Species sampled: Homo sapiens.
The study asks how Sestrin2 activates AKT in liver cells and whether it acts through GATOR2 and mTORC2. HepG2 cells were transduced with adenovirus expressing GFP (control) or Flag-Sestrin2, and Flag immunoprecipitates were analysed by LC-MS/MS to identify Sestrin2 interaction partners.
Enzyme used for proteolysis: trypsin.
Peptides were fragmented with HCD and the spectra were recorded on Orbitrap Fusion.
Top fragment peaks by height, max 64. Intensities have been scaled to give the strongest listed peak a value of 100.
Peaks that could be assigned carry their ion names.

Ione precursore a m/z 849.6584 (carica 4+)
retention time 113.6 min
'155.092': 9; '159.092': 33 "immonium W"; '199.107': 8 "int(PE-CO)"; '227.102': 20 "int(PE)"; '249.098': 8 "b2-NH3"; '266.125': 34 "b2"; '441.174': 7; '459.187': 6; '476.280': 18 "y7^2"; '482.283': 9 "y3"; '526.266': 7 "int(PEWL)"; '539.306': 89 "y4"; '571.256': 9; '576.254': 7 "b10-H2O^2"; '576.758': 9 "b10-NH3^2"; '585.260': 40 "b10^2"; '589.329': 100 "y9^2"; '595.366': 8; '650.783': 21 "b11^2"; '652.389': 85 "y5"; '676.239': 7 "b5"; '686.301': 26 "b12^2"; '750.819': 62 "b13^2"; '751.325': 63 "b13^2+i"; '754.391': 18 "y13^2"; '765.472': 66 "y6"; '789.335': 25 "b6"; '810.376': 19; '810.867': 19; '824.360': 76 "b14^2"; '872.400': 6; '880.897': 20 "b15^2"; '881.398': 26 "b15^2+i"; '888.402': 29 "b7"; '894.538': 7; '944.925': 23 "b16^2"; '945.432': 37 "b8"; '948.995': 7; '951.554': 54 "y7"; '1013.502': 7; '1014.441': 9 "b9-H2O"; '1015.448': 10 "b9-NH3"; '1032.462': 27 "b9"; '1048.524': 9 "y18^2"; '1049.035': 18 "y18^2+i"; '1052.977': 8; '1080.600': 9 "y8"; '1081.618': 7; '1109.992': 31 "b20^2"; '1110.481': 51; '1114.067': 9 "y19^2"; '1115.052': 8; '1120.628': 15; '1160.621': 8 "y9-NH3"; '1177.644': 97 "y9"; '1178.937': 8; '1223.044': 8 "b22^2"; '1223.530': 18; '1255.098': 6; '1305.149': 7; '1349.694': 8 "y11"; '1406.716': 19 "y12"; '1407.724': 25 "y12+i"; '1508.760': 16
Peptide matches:
1. HQC(cam)SYLVGSHMAEFLQTGGDPEWLLGLH(cam)R | leaning
Neutral mass: 3394.604 Da